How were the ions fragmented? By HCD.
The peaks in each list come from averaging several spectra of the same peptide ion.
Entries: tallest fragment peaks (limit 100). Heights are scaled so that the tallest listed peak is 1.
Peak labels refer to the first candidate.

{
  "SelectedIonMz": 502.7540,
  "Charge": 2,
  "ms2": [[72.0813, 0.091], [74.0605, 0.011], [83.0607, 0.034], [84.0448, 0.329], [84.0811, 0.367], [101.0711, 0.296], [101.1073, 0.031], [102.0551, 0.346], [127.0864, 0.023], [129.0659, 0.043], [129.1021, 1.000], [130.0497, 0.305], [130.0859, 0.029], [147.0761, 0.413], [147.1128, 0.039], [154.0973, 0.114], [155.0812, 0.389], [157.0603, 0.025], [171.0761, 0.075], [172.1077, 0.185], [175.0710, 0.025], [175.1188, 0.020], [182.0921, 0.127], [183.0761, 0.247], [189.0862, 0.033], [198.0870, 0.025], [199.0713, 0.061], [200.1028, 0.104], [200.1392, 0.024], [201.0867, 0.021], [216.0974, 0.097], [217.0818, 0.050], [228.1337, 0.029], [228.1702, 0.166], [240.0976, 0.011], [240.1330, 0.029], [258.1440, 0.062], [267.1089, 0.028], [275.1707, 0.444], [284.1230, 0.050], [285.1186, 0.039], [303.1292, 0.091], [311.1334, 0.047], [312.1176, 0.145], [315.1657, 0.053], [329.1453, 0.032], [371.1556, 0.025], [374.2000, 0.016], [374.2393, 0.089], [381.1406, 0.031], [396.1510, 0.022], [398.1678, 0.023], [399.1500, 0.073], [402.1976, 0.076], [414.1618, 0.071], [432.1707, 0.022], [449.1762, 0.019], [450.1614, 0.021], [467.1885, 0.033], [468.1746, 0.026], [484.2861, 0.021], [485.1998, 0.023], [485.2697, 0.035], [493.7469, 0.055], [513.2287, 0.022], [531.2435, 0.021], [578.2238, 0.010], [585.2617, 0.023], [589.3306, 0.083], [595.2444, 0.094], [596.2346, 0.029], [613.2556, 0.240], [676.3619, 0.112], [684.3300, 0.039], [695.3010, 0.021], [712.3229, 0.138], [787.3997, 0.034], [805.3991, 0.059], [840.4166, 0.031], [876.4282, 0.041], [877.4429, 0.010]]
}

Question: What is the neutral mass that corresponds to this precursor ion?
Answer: The calculation (m/z − 1.00728) × 2 returns 1003.493 Da.

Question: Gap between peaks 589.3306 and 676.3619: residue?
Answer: The gap amounts to 87.0313; the matching residue is serine (S) at residue mass 87.0320.

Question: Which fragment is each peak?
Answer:
72.0813 → imm(V)
84.0448 → imm(E-H2O)
84.0811 → imm(K-NH3)
101.0711 → a1
101.1073 → imm(K)
102.0551 → imm(E)
129.0659 → y1-H2O
130.0497 → y1-NH3
147.0761 → y1
157.0603 → int. SS-H2O
172.1077 → a2
175.0710 → int. SS
182.0921 → b2-H2O
183.0761 → b2-NH3
189.0862 → int. ES-CO
198.0870 → int. SQ-H2O
199.0713 → int. ES-H2O
200.1028 → b2
200.1392 → int. QV-CO
201.0867 → int. AE
216.0974 → int. SQ
217.0818 → int. ES
228.1337 → int. QV
228.1702 → int. VK
258.1440 → y2-NH3
275.1707 → y2
285.1186 → int. SSQ-H2O
303.1292 → int. SSQ
311.1334 → b3-H2O
312.1176 → b3-NH3
315.1657 → int. SQV
329.1453 → b3
374.2393 → y3
398.1678 → b4-H2O
399.1500 → b4-NH3
402.1976 → int. SSQV
432.1707 → int. ESSQ
484.2861 → y4-H2O
485.1998 → b5-H2O
485.2697 → y4-NH3
493.7469 → precursor-H2O^2+
589.3306 → y5
613.2556 → b6-H2O
676.3619 → y6
712.3229 → b7-H2O
787.3997 → y7-H2O
805.3991 → y7
840.4166 → b8-H2O

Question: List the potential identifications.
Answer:
1. QAESSQVKQ, confident, 99%

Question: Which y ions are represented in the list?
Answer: y1, y2, y3, y5, y6 and y7.

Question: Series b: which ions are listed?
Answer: b2 and b3.